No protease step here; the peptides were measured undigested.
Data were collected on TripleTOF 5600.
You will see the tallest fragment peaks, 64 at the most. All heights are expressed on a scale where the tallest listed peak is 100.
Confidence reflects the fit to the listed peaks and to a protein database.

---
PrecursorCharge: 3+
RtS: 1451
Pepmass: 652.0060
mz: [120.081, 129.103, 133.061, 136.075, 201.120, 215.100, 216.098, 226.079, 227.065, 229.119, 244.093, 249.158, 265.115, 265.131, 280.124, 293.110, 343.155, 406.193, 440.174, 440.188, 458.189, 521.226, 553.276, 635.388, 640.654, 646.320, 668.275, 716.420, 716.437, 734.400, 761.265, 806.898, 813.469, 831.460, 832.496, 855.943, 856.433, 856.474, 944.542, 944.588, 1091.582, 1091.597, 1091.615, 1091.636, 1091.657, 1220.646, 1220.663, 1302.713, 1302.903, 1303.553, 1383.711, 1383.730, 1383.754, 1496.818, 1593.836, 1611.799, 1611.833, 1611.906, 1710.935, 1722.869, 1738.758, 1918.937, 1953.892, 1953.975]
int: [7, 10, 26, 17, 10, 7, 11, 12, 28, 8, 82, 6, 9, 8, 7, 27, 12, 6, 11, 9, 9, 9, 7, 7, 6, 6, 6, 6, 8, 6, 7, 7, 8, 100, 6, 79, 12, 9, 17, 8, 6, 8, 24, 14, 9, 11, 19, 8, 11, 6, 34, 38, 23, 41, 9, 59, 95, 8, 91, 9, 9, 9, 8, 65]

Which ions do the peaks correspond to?
831.460 is y(7); 1611.833 is y(13); 1710.935 is y(14); 244.093 is b(2); 855.943 is y(14)++; 1496.818 is y(12); 1383.730 is y(11); 227.065 is b(2)-NH3; 293.110 is int YE; 1091.615 is y(9); 1220.663 is y(10); 944.542 is y(8); 136.075 is immonium Y; 226.079 is b(2)-H2O; 343.155 is b(3); 216.098 is a(2); 440.174 is b(4)-H2O; 1593.836 is y(13)-H2O; 521.226 is int DIYE; 458.189 is b(4); 813.469 is y(7)-H2O; 229.119 is int DI; 215.100 is int VD; 120.081 is immonium F; 646.320 is precursor-NH3+++

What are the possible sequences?
DQVDIYEFLPSKRKTD (high)

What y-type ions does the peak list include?
y7, y8, y9, y10, y11, y12, y13 and y14.

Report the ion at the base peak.
What appears at m/z 831.460 is y(7), namely the last 7 residues (PSKRKTD), charge 1+.

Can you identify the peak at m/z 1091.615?
The peak at m/z 1091.615 comes from y(9), that is, the last 9 residues (FLPSKRKTD), charge 1+.